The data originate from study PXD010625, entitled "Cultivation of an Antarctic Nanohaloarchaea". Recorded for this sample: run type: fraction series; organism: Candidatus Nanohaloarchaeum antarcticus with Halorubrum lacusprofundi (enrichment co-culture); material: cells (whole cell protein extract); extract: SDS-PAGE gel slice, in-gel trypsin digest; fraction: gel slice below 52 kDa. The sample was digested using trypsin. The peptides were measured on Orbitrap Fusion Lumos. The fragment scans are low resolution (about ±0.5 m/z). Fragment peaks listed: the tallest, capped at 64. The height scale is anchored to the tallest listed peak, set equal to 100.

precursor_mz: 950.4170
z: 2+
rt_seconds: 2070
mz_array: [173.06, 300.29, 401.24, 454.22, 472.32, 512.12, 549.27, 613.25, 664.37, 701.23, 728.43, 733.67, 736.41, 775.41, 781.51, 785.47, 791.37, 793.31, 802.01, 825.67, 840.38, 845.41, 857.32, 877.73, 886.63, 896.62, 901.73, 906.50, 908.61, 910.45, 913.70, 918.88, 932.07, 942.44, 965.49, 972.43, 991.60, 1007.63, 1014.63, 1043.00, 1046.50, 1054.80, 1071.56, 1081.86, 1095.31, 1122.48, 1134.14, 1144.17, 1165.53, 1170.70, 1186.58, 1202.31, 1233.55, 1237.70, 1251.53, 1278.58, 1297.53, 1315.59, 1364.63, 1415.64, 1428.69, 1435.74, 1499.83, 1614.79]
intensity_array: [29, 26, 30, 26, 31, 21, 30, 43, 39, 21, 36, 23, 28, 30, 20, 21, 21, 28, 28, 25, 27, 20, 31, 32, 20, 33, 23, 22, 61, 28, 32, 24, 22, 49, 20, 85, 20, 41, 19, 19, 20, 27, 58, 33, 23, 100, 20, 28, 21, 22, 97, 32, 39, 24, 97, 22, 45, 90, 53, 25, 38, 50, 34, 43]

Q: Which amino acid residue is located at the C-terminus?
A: R, that is, arginine.

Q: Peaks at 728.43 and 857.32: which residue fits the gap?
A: Gap 128.89: glutamate (E), residue mass 129.04.

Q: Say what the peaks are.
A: 173.06 -> b2, 401.24 -> b4, 454.22 -> b5-18, 472.32 -> b5, 613.25 -> y5, 728.43 -> y6, 840.38 -> y7-17, 857.32 -> y7, 910.45 -> b9-18, 972.43 -> y8, 1071.56 -> y9, 1186.58 -> y10, 1315.59 -> y11, 1415.64 -> b14, 1428.69 -> y12, 1499.83 -> y13, 1614.79 -> y14

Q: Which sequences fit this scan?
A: {"TALDALEDVDEDAGM[Oxidation]YR": "very strong"}

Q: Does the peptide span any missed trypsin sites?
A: No missed sites.

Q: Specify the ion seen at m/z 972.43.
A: The ion observed at m/z 972.43 is y8. It represents the last 8 residues (DEDAGMYR), charge 1+.

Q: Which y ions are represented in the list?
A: y5, y6, y7, y8, y9, y10, y11, y12, y13 and y14.

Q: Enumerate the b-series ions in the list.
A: b2, b4, b5 and b14.